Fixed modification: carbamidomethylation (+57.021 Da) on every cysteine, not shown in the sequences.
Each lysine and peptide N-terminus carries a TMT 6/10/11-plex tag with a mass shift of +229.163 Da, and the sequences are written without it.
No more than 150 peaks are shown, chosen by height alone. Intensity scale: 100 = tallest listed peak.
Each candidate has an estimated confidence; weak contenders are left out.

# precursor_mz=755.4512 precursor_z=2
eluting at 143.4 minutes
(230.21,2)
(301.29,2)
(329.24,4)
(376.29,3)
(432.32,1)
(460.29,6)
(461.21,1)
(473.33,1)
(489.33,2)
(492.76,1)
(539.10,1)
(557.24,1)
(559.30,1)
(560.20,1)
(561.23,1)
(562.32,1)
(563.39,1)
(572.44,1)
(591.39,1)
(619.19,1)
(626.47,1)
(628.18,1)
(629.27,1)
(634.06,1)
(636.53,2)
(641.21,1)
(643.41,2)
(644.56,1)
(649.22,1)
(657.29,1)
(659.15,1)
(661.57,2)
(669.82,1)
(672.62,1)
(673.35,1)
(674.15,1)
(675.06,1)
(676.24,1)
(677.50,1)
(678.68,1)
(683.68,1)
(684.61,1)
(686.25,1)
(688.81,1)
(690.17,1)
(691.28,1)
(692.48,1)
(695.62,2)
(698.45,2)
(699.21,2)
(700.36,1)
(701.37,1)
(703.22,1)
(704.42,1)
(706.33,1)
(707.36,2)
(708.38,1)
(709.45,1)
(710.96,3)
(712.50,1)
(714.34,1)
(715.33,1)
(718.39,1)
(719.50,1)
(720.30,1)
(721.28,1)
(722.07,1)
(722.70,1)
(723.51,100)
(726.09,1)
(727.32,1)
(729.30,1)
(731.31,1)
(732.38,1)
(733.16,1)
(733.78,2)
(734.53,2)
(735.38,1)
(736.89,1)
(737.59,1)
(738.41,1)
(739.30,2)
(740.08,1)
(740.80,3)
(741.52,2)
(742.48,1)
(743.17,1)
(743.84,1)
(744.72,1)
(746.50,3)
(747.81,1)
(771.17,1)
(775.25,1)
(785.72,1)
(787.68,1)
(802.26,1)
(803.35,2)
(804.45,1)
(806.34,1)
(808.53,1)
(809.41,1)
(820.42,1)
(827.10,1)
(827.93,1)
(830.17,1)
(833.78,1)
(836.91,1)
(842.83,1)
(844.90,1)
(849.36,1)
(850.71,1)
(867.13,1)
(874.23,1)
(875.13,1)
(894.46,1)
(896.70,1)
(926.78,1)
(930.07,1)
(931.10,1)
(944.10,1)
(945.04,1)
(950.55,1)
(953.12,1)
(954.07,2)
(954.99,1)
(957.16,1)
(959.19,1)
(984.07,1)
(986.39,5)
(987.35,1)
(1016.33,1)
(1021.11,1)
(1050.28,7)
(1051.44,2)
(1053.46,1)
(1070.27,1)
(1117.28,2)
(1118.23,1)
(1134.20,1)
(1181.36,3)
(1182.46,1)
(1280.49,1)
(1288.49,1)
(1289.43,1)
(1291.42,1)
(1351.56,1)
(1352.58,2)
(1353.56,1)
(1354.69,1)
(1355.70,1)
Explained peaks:
m/z 376.29: y1 +K
m/z 329.24: b1 +V
m/z 460.29: b2 +M
m/z 803.35: b5 +PFV
m/z 746.50: p-H2O^2
m/z 461.21: b2 isotope
m/z 804.45: b5 isotope
Potential peptides: {"VMPFVAM(+15.99)IK": "99%"}
Modifications: oxidation on M7 | Chemical formula: C65[13C]8H122N12[15N]2O15S2 | Error: +0.9 ppm | Bond coverage: 4 of 8 | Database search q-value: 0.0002 | Species: Homo sapiens | Measured neutral mass: 1508.888 Da

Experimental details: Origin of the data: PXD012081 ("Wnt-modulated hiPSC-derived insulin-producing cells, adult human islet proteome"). The material is from Homo sapiens. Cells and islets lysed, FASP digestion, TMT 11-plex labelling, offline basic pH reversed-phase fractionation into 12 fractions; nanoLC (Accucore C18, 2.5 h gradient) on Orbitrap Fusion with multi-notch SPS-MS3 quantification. Sample details: run type: fraction series; material: hiPSC-derived pancreatic endocrine cells and adult pancreatic islets (mixed in TMT pool); extract: basic pH reversed-phase peptide fraction. Digest: trypsin. For these measurements the instrument was Orbitrap Fusion and fragmentation was done by CID. MS2 resolution: low (0.5 m/z tolerance).